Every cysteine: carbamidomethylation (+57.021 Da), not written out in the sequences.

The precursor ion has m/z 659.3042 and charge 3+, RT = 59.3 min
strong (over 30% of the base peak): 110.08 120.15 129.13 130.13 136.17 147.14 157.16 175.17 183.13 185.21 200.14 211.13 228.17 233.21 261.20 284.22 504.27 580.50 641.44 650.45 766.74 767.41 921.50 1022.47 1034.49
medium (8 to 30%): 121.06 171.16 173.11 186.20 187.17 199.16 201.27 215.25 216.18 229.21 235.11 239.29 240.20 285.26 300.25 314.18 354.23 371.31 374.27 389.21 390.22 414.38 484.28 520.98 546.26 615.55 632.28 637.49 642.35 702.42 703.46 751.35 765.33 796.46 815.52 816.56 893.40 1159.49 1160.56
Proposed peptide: INTDPYIHEQGSWMER, 99%
PTMs: none | Elemental formula: C86H126N24O28S | Calculated monoisotopic mass: 1974.8894 Da | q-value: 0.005 | Source protein: Uncharacterized protein (SPN3US_0230, G5DEX3) | Position in protein: 84-99 | Species: Salmonella phage | Neutral mass: 1974.891 Da | Residues the ladder does not order: I1-N2, T3-D4, P5-I7, G11-E15
Fragment ions: 175.17 [y1+] | 580.50 [y9++] | 228.17 [b2+] | 157.16 [y1-H2O+] | 110.08 [imm H] | 766.74 [y12++] | 200.14 [a2+] | 136.17 [imm Y] | 1022.47 [y8+] | 1159.49 [y9+] | 893.40 [y7+] | 815.52 [y13-H2O++] | 1160.56 [y9+ iso1] | 765.33 [y6+]

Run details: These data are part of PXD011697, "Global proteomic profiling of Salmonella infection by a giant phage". The sample was taken from Salmonella phage SPN3US. The sample: material: cells; medium: M9CA medium with glucose. Digestion was done with trypsin. The mass spectrometer used for acquisition was Orbitrap Fusion Lumos. Expect fragment mass errors of up to 0.5 m/z.